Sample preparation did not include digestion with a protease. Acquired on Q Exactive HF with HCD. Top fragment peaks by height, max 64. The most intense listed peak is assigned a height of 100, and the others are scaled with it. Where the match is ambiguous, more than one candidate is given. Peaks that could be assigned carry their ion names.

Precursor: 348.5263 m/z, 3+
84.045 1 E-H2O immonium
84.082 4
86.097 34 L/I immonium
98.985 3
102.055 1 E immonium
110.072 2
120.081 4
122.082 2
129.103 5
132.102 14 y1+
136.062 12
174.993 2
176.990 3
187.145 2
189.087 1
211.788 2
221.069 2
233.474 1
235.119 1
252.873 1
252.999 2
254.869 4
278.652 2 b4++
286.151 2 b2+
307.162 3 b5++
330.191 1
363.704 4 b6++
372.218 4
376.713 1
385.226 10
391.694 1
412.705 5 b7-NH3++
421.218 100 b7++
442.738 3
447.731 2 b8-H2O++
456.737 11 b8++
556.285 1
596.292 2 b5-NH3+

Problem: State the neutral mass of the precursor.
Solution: Evaluating 3 × (m/z − 1.00728) gives 1042.557 Da.

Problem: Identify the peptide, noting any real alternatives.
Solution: RENRGLDAL 99%

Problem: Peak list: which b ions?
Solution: b2, b4, b5, b6, b7 and b8.

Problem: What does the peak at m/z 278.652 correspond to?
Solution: The peak at m/z 278.652 belongs to b4++, i.e. the first 4 residues (RENR), charge 2+.

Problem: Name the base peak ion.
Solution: Ion b7++ is the peak at m/z 421.218: the first 7 residues (RENRGLD), charge 2+.